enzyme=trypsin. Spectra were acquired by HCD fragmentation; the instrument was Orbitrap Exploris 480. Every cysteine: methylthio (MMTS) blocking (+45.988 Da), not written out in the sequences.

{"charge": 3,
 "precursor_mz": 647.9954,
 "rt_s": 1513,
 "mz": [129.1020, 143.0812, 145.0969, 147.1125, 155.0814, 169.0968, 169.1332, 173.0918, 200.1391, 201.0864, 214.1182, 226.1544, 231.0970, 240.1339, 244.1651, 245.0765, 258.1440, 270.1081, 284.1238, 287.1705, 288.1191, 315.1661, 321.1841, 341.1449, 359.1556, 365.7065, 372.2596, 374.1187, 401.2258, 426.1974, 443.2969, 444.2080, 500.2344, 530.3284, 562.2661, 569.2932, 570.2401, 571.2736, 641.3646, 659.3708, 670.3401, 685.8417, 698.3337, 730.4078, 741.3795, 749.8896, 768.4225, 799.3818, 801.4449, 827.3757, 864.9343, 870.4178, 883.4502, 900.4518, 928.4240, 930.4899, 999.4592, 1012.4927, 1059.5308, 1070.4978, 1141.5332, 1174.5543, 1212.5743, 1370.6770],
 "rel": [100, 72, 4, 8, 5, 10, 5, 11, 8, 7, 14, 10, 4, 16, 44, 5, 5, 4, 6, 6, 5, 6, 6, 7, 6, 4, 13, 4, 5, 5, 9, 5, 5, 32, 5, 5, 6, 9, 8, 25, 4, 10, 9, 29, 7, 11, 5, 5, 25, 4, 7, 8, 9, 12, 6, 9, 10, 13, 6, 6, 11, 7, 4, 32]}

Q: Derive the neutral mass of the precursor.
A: 1940.964 Da, from (m/z − 1.00728) × 3.

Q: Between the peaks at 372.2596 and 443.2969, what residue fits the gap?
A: Between the peaks lies a gap of 71.0373, matching alanine (A), for which the residue mass is 71.0371.

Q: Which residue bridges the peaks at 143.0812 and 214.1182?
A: Gap: 71.0370 | Match: alanine (A) | Residue mass: 71.0371

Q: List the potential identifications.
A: AAATEKPVDEEAAESAKPK 0.99

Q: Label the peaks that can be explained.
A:
  129.10 y1-18
  143.08 b2
  145.10 AT-28 internal
  147.11 y1
  155.08 AT-18 internal
  173.09 AT internal
  200.14 AK internal
  201.09 EA internal
  214.12 b3
  226.15 y2-18
  231.10 TE internal
  240.13 EK-18 internal
  244.17 y2
  245.08 DE internal
  258.14 EK internal
  270.11 AES-18 internal
  287.17 a4
  288.12 AES internal
  315.17 b4
  321.18 y6-18^2
  359.16 AAES internal
  365.71 y7^2
  372.26 y3
  374.12 DEE internal
  401.23 y8^2
  426.20 b5-18
  443.30 y4
  444.21 b5
  530.33 y5
  562.27 b11-18^2
  570.24 PVDEE internal
  571.27 b11^2
  641.36 y6-18
  659.37 y6
  685.84 y13^2
  730.41 y7
  741.38 y14-17^2
  749.89 y14^2
  768.42 b8
  801.44 y8
  864.93 y16^2
  883.45 b9
  900.45 y17^2
  930.49 y9
  1012.49 b10
  1059.53 y10
  1141.53 b11
  1174.55 y11
  1212.57 b12
  1370.68 y13

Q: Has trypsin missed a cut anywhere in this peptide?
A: None.

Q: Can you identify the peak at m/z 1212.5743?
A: m/z 1212.5743 is due to b12, that is, the first 12 residues (AAATEKPVDEEA), charge 1+.

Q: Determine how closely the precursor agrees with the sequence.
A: Referenced to the computed m/z of 647.9970, the error is -2.4 ppm.